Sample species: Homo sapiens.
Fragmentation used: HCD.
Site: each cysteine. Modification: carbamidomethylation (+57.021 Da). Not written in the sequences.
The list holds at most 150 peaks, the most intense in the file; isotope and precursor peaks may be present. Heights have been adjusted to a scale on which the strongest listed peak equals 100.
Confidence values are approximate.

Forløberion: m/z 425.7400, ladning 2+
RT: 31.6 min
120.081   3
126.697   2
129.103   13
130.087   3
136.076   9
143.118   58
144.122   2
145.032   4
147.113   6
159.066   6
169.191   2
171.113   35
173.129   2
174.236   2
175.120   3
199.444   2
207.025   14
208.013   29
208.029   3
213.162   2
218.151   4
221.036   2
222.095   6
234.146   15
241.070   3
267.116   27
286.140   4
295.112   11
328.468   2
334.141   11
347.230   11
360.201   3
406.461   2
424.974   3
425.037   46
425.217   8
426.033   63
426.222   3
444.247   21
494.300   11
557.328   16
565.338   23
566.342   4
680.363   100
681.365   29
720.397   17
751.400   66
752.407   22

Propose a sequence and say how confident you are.
VADAFLSK
Reliability: 0.99
Lower-ranked matches: none found

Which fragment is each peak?
680.363 [y6], 751.400 [y7], 143.118 [a2], 171.113 [b2], 681.365 [y6 M+1], 565.338 [y5], 752.407 [y7 M+1], 234.146 [y2], 129.103 [y1-H2O], 334.141 [internal-DAF], 347.230 [y3], 494.300 [y4], 147.113 [y1], 286.140 [b3], 566.342 [y5 M+1], 120.081 [Imm-F], 130.087 [y1-NH3], 144.122 [a2 M+1]